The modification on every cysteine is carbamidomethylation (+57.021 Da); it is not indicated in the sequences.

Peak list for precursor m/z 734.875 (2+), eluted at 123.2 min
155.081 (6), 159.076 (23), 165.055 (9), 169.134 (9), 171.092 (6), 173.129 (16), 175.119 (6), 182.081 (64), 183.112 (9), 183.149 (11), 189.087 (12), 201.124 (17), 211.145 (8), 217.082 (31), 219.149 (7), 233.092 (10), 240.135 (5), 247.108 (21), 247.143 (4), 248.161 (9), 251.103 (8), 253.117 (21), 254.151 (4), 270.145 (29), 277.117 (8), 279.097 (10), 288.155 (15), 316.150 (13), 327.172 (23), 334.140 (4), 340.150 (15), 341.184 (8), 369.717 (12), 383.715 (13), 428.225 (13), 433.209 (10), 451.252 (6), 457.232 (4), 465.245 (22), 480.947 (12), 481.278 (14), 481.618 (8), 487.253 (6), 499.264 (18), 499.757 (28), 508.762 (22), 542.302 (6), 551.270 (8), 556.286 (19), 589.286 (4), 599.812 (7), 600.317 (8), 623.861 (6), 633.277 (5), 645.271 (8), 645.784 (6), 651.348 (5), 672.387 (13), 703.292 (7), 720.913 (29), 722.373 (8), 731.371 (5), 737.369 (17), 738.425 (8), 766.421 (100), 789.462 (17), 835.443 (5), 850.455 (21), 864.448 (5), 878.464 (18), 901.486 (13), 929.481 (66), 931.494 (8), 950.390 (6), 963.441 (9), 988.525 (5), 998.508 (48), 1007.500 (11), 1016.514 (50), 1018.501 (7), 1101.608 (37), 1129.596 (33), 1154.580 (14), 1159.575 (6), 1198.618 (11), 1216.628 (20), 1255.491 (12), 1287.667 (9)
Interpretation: DRGVAGPLYSISAY, 99%
PTMs: none
Intensity explained: 62%
Source protein: Myo-inositol-1-phosphate synthase GAPDH-like domain-containing protein (aq_1763, O67641)
Location: 323-336
Protein's organism: Aquifex aeolicus
Specificity: one end was not made by the enzyme
Identified fragments: [(155.081, "internal-GP"), (159.076, "internal-SA"), (173.129, "internal-SI-28"), (182.081, "y(1)"), (183.112, "internal-SI-18"), (183.149, "internal-PL-28"), (201.124, "internal-SI"), (211.145, "internal-PL"), (233.092, "internal-YS-18"), (251.103, "internal-YS"), (253.117, "y(2)"), (270.145, "internal-SIS-18"), (288.155, "internal-SIS"), (327.172, "b(7)^2+"), (340.150, "y(3)"), (383.715, "b(8)^2+"), (428.225, "b(4)"), (465.245, "b(9)^2+"), (499.264, "b(5)"), (499.757, "b(10)-18^2+"), (508.762, "b(10)^2+"), (556.286, "b(6)"), (599.812, "b(12)-18^2+"), (600.317, "b(12)-18^2+ M+1"), (738.425, "a(8)"), (766.421, "b(8)"), (901.486, "a(9)"), (929.481, "b(9)"), (988.525, "a(10)"), (998.508, "b(10)-18"), (1016.514, "b(10)"), (1101.608, "a(11)"), (1129.596, "b(11)"), (1198.618, "b(12)-18"), (1216.628, "b(12)"), (1287.667, "b(13)")]

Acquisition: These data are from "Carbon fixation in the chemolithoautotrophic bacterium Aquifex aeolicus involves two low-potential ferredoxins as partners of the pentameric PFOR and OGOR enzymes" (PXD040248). The sample derives from Aquifex aeolicus. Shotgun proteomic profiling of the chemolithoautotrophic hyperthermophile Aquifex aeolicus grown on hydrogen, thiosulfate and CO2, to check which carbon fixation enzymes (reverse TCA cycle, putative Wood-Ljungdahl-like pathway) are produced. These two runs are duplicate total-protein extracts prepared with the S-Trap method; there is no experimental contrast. Experimental condition: strain: VF5; material: cells; medium: SME mineral medium with H2/CO2 and thiosulfate; time: late exponential phase; extract: soluble fraction. Enzyme used for proteolysis: trypsin. Note that the data were acquired on Q Exactive with HCD fragmentation.